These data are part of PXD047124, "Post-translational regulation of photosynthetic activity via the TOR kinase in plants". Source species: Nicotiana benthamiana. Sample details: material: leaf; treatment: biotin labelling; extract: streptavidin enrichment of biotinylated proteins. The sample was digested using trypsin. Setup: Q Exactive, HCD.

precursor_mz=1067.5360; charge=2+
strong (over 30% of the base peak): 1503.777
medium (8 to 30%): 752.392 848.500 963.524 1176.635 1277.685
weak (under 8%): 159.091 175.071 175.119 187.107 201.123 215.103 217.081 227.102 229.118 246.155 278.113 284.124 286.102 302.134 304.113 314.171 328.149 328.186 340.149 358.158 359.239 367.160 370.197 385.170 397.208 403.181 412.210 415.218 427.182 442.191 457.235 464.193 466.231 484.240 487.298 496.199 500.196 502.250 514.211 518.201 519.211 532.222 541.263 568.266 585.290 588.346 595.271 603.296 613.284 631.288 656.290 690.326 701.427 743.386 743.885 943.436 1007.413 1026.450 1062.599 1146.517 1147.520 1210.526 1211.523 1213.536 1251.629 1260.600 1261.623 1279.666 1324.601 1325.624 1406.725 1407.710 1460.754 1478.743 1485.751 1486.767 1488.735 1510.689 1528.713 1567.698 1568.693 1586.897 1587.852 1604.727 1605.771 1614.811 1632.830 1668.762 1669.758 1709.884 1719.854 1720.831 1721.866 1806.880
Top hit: LDVSSEPETNVDFLTQLAR
Reliability: 0.99
Modified residues: none
Formula: C92H148N24O34
Backbone bonds with an ion: 17 of 18
Neutral mass: 2133.057 Da
Order not shown by the fragments: L1-D2
Peak identities:
1503.777	y13
963.524	y8
752.392	y13++
848.500	y7
1277.685	y11
1176.635	y10
588.346	y5
1632.830	y14
1719.854	y15
613.284	b6-H2O
1062.599	y9
229.118	b2
175.119	y1
631.288	b6
1806.880	y16
487.298	y4
1406.725	y12
701.427	y6
328.186	b3
743.885	y13-NH3++
286.102	SSE-H2O internal
359.239	y3
187.107	VS internal
415.218	b4
246.155	y2
743.386	y13-H2O++
227.102	EP internal
484.240	b5-H2O
541.263	PETNV internal
304.113	SSE internal
201.123	a2
502.250	b5
603.296	a6
397.208	b4-H2O
403.181	VSSE internal
328.149	PET internal
302.134	DVS internal
1614.811	y14-H2O
442.191	PETN internal
217.081	SE internal
1528.713	b14-H2O
215.103	DV internal
656.290	PETNVD internal
175.071	SS internal
284.124	DVS-H2O internal